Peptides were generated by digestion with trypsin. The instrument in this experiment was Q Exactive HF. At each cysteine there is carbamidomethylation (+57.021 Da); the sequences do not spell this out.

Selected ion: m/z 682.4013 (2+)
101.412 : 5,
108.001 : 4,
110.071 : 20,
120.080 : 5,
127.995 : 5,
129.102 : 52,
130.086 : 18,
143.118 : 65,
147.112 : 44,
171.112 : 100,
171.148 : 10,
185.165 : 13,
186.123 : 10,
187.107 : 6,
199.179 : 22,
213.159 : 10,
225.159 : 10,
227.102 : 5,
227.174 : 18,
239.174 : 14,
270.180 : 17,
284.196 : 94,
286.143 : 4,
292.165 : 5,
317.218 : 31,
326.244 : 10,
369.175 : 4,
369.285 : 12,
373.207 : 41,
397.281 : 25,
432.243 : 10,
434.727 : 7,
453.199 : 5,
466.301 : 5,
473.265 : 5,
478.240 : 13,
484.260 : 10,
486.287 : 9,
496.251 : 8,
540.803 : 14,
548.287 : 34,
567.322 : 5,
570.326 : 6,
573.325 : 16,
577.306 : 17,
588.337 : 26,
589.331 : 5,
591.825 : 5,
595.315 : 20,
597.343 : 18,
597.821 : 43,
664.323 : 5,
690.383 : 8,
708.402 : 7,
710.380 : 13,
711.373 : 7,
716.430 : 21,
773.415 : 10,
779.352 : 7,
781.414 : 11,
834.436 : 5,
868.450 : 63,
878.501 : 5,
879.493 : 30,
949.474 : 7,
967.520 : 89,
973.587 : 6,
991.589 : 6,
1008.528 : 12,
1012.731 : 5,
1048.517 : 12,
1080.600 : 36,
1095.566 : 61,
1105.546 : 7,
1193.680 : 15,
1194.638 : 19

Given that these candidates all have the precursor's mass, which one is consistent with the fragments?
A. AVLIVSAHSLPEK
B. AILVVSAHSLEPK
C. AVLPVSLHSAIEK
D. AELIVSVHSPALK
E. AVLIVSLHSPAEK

Option A: AVLIVSAHSLPEK. Matched b and y ions per candidate: 19 for A, 13 for B, 7 for C, 1 for D and 13 for E.

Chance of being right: 0.99
Annotation:
110.071	imm(H)
129.102	y1-H2O
130.086	y1-NH3
143.118	a2
147.112	y1
171.112	b2
185.165	int. VL-CO
187.107	int. VS
199.179	int. LI-CO
213.159	int. VL
227.102	int. PE
227.174	int. LI
284.196	b3
326.244	int. VLI
369.285	a4
373.207	y3
397.281	b4
434.727	y8 2+
484.260	y9 2+
486.287	y4
540.803	y10 2+
573.325	y5
588.337	y11-H2O 2+
597.343	y11 2+
710.380	y6
781.414	y7
868.450	y8
878.501	b9
967.520	y9
973.587	b10-H2O
991.589	b10
1080.600	y10
1193.680	y11
Likely also present: GLVSEYKGVDGLK (2+), giving b3 270.180, y3 317.218, y4 432.243, y7 716.430, b8 834.436, y8 879.493, y9 1008.528, y10 1095.566, b11 1105.546, y11 1194.638